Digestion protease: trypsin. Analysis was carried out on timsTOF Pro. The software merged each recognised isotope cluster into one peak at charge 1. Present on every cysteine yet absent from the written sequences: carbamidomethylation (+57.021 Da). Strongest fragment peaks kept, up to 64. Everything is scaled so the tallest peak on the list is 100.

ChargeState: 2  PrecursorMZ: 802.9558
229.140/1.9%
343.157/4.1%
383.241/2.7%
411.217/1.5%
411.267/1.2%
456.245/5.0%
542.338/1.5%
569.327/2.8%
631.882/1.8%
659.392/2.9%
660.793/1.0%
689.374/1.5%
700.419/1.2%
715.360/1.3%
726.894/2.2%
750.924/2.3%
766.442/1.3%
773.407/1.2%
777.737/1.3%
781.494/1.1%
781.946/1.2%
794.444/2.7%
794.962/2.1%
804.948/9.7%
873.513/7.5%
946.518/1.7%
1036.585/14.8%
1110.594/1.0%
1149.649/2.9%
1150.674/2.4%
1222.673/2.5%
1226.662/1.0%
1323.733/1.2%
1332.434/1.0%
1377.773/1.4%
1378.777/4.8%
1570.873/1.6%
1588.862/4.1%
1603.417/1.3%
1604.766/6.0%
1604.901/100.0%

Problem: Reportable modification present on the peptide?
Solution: Yes. Modification list: hydroxyisobutyrylation on K7.

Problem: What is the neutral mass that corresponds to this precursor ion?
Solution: Computed: 1603.897 Da. Method: (m/z − 1.00728) × 2.

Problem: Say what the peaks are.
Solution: b3 (343.157) | y3 (383.241) | b4 (456.245) | b5 (569.327) | y9²⁺ (631.882) | y5 (659.392) | b6-NH3 (715.360) | parent-NH3²⁺ (794.444) | y6 (873.513) | b7 (946.518) | y7 (1036.585) | y8 (1149.649) | b9 (1222.673) | y10 (1377.773) | parent (1604.901)

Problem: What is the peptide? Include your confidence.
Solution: NLDLLYK(hib)YIVHK (0.90)

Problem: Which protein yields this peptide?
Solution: Cytoplasmic dynein 1 light intermediate chain 2 (Dync1li2, Q6PDL0), residues 279 to 290.

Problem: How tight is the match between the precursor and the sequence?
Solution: Using the theoretical m/z of 802.9560, one obtains an error of -0.2 ppm.

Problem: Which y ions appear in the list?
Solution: y3, y5, y6, y7, y8, y9 and y10.

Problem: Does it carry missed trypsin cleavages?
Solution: No missed cleavages.